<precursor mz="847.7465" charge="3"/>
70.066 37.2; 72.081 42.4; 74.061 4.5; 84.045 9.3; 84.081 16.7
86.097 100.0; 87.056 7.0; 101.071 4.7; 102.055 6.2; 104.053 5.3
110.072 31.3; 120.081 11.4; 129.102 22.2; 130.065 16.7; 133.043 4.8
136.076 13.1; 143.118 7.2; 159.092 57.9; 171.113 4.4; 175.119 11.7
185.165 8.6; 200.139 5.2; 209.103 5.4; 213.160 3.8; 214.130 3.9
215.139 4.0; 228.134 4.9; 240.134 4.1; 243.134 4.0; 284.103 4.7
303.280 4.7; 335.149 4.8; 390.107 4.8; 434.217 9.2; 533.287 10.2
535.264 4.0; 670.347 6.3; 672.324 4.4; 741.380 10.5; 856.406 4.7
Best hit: GRWGTVC[Carbamidomethyl]DNLWNLLDAHVVC[Carbamidomethyl]R (0.90)
Modifications: carbamidomethylation on C7 and carbamidomethylation on C20; Error: +0.5 ppm; Explained intensity: 63%; Bond coverage: 8 of 20; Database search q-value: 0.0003; Protein match: Galectin-3-binding protein (Lgals3bp, Q07797); Residues: 43-63; Measured neutral mass: 2540.218 Da
Peak labels:
| m/z | ion |
|---|---|
| 86.097 | imm(L/I) |
| 159.092 | imm(W) |
| 72.081 | imm(V) |
| 110.072 | imm(H) |
| 175.119 | y(1) |
| 741.380 | y(6) |
| 533.287 | y(4) |
| 434.217 | y(3) |
| 87.056 | imm(N) |
| 670.347 | y(5) |
| 209.103 | internal AH |
| 200.139 | internal NL-CO |
| 228.134 | internal NL |
| 133.043 | imm(C(cam)) |
| 390.107 | internal C[Carbamidomethyl]DN |
| 335.149 | y(2) |
| 856.406 | y(7) |
| 74.061 | imm(T) |
| 214.130 | b(2) |

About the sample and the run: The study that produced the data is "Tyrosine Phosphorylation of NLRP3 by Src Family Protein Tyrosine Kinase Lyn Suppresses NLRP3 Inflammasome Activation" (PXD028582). The sample comes from Mus musculus. Protease: trypsin. Mass spectrometer used: Q Exactive HF.